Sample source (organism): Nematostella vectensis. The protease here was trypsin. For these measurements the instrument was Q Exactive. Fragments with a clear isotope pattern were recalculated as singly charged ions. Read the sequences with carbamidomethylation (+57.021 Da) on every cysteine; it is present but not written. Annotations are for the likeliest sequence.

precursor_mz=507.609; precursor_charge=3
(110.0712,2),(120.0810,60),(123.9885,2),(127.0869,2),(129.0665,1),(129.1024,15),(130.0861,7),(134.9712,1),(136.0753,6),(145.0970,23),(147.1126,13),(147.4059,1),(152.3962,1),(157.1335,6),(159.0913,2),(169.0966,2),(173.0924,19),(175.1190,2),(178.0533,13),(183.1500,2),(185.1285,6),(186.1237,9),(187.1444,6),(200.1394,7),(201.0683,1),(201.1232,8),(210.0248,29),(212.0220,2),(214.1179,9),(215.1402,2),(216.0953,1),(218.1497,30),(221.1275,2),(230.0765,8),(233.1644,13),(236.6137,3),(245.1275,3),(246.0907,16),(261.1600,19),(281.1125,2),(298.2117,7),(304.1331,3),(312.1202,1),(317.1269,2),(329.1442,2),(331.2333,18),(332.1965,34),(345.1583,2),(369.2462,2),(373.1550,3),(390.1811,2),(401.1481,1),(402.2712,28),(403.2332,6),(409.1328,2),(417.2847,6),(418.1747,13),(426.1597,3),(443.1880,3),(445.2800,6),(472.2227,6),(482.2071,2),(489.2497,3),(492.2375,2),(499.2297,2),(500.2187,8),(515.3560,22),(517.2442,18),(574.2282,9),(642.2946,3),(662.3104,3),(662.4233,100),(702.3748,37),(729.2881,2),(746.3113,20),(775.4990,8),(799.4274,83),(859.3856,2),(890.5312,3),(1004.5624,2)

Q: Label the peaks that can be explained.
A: 662.4233 y6; 120.0810 imm F; 332.1965 internal FLA; 218.1497 y2; 402.2712 y4; 145.0970 a2; 515.3560 y5; 746.3113 b7; 173.0924 b2; 261.1600 internal IF; 331.2333 y3; 517.2442 b5; 246.0907 internal MN; 129.1024 y1-H2O; 418.1747 b4; 147.1126 y1; 233.1644 internal IF-CO; 186.1237 internal NV-CO; 214.1179 internal NV; 775.4990 y7; 230.0765 internal ND; 500.2187 b5-NH3; 201.1232 y2-NH3; 130.0861 y1-NH3; 298.2117 internal LAI; 200.1394 y2-H2O; 157.1335 internal LA-CO; 445.2800 internal IFLA; 185.1285 internal LA; 304.1331 b3; 489.2497 a5; 443.1880 internal NVND; 890.5312 y8; 729.2881 b7-NH3; 345.1583 internal MNV; 499.2297 b5-H2O; 329.1442 internal VND; 317.1269 internal AMN; 390.1811 a4; 859.3856 b8; 369.2462 internal LAIA; 401.1481 b4-NH3

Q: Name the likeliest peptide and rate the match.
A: TAMNVNDIFLAIAK
Confidence: high
Runners-up: none found